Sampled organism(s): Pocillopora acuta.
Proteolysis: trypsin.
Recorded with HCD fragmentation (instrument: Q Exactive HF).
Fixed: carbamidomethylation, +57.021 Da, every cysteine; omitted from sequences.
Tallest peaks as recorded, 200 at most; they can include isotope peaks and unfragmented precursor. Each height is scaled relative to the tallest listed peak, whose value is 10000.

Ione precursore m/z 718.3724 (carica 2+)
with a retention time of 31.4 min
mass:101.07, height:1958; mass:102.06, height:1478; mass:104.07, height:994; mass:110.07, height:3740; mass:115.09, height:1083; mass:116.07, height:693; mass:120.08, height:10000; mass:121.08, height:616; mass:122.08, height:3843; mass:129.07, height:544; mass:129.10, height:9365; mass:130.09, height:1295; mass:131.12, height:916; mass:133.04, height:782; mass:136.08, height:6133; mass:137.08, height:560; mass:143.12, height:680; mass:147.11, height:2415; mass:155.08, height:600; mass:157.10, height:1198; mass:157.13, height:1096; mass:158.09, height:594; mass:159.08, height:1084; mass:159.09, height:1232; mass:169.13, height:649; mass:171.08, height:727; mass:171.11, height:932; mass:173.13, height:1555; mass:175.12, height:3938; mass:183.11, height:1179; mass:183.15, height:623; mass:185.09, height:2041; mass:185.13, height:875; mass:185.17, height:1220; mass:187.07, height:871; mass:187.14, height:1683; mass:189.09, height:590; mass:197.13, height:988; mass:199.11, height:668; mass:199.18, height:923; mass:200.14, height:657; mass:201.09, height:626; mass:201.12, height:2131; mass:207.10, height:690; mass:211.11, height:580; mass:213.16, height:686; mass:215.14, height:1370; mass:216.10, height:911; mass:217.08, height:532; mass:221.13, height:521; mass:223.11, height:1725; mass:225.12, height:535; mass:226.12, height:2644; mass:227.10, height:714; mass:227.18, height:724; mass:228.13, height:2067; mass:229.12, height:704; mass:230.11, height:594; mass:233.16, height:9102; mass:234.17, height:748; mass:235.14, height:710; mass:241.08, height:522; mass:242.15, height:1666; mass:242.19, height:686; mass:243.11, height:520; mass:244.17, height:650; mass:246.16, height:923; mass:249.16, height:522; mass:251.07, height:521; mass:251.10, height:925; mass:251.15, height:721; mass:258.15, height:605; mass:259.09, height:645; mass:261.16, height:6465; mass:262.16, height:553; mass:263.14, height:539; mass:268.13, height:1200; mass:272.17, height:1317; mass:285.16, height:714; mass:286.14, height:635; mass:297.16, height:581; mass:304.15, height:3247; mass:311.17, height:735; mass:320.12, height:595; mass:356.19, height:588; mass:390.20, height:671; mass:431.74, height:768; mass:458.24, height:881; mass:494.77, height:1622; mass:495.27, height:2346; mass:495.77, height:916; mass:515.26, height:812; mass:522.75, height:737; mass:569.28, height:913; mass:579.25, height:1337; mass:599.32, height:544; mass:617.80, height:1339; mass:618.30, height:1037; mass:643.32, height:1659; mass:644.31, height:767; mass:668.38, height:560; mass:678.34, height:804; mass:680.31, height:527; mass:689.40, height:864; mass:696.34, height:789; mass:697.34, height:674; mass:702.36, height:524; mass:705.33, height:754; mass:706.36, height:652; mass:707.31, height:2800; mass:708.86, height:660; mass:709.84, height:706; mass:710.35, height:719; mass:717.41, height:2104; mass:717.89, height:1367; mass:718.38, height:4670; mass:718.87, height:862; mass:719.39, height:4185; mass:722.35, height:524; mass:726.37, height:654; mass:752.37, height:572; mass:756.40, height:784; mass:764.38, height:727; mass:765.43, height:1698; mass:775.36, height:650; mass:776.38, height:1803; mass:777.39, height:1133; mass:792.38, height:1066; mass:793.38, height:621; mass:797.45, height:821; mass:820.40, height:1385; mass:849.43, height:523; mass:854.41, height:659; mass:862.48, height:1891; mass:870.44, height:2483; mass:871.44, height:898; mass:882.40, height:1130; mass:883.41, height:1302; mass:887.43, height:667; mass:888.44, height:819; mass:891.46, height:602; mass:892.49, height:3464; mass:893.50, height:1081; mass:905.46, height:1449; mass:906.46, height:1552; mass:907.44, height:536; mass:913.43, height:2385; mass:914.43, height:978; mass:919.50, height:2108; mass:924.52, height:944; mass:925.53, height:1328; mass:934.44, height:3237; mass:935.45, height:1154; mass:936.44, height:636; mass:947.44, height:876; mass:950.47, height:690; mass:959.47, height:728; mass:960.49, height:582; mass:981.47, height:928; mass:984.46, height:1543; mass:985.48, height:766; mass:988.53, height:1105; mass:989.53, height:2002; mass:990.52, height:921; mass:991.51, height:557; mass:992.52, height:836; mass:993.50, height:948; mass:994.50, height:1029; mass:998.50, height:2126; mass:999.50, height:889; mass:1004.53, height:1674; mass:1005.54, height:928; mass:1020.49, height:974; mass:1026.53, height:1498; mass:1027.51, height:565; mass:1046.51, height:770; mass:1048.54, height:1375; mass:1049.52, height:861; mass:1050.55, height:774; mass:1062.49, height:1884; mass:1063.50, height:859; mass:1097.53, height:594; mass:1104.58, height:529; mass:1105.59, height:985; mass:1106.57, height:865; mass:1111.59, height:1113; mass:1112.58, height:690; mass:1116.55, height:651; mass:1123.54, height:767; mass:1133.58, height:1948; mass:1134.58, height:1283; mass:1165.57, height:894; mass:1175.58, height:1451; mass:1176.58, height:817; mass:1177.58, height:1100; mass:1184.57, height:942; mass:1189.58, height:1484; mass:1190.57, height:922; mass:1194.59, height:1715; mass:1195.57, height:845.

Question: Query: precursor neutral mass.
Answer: The value is 1434.730 Da, the product of (m/z − 1.00728) and 2.

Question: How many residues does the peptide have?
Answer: It contains 11 residues.

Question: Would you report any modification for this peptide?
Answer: Yes. What should be reported: oxidation on M9.

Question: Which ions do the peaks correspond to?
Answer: 175.12 (y1+ +R); 579.25 (y4+ +QM(ox)E); 707.31 (y5+ +Q); 820.40 (y6+ +I); 934.44 (y7+ +N); 1062.49 (y8+ +Q); 1175.58 (y9+ +L); 261.16 (b2+ +FL); 158.09 (y1-NH3+); 643.32 (y5-CH4SO+); 756.40 (y6-CH4SO+); 870.44 (y7-CH4SO+); 998.50 (y8-CH4SO+); 522.75 (y8-H2O++); 1111.59 (y9-CH4SO+); 599.32 (b5-NH3+); 233.16 (a2+); 356.19 (internal-LQN); 101.07 (imm Q); 102.06 (imm E); 120.08 (imm F); 121.08 (imm F iso1); 234.17 (a2+ iso1); 262.16 (b2+ iso1); 644.31 (y5-CH4SO+ iso1); 871.44 (y7-CH4SO+ iso1); 935.45 (y7+ iso1); 936.44 (y7+ iso2); 1063.50 (y8+ iso1); 1176.58 (y9+ iso1); 1177.58 (y9+ iso2)

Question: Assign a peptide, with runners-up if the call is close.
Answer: FLLQNIQQM(ox)ER
How sure: 99%
Other candidates: none found